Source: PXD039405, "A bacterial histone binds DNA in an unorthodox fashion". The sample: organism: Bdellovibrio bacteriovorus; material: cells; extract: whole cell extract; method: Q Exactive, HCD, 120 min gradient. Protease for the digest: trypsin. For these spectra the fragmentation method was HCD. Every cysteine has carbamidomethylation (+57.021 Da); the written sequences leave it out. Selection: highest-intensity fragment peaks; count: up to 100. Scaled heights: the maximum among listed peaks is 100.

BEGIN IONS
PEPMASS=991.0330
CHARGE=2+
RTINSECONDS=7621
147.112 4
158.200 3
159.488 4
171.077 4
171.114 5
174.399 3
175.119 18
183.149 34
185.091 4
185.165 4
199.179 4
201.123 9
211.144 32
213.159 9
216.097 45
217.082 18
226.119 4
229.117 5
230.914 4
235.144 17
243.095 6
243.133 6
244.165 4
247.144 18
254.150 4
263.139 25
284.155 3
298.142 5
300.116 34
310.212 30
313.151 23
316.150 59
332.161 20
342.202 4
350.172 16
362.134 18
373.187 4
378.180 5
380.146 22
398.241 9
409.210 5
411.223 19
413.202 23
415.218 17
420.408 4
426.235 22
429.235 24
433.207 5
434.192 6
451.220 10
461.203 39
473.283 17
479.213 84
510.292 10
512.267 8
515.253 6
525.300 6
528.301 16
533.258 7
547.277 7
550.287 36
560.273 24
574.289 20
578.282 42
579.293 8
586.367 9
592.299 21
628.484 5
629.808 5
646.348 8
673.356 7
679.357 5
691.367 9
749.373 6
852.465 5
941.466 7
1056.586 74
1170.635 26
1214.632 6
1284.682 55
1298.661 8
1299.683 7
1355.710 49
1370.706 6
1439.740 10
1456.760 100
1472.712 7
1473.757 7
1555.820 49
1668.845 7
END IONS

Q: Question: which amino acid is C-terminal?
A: Arginine, symbol R.

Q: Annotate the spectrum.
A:
175.119,y1
216.097,b2
310.212,internal PIV
313.151,b3
398.241,a4
409.210,b4-NH3
426.235,b4
473.283,y4
525.300,b5
586.367,y5
1056.586,y9
1170.635,y10
1284.682,y11
1355.710,y12
1439.740,y13-NH3
1456.760,y13
1555.820,y14

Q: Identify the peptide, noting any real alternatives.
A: TNPIVTANNPEMLLNLAR
Confidence: very strong

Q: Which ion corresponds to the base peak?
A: The ion at m/z 1456.760 is y13, corresponding to the last 13 residues (TANNPEMLLNLAR), charge 1+.

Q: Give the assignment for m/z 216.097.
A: m/z: 216.097 | Ion: b2 | Description: the first 2 residues (TN), charge 1+

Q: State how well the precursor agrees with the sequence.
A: Theory gives m/z 991.0304; the error is then +2.6 ppm.